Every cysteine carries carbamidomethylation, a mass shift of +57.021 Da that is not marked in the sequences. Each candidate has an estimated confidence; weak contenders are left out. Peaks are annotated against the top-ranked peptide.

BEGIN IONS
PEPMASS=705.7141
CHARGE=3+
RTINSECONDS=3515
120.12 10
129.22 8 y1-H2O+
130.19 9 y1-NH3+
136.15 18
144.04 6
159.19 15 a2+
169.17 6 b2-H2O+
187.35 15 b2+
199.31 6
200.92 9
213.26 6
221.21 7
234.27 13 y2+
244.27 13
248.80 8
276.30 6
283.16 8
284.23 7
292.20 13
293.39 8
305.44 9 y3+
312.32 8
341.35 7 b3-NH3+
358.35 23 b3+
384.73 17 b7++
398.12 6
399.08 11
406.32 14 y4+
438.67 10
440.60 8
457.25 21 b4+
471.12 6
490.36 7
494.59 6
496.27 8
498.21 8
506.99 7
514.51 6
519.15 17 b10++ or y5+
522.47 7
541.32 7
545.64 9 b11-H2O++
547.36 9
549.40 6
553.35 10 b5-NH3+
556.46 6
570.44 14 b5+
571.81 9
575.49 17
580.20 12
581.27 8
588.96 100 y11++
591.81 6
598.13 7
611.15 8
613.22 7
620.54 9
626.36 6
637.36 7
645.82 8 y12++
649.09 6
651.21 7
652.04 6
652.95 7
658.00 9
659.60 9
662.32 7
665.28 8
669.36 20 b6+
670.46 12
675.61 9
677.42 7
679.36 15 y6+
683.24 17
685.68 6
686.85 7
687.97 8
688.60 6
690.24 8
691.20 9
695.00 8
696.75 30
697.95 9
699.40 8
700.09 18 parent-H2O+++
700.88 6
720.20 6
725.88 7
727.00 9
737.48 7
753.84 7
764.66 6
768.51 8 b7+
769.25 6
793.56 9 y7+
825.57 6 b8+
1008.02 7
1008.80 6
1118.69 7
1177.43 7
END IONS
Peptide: SVK[Carbamyl]VIVVGNPANTNCLTASK (0.85); something unlisted (0.15)
Calculated monoisotopic mass: 2114.1154 Da
Matched intensity: 38%
Cleavages seen: 13 of 19
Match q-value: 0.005
Neutral mass: 2114.120 Da

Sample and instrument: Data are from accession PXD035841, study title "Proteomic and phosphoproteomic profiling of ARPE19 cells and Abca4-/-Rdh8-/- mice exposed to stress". The study covers Homo sapiens and Mus musculus. The sample: genotype: Abca4-/-Rdh8-/- double knockout; material: retina. The peptides come from proteins digested with trypsin. Fragmentation by HCD; spectra measured on Orbitrap Fusion Lumos. Low-resolution MS/MS; allow 0.5 m/z on fragment masses.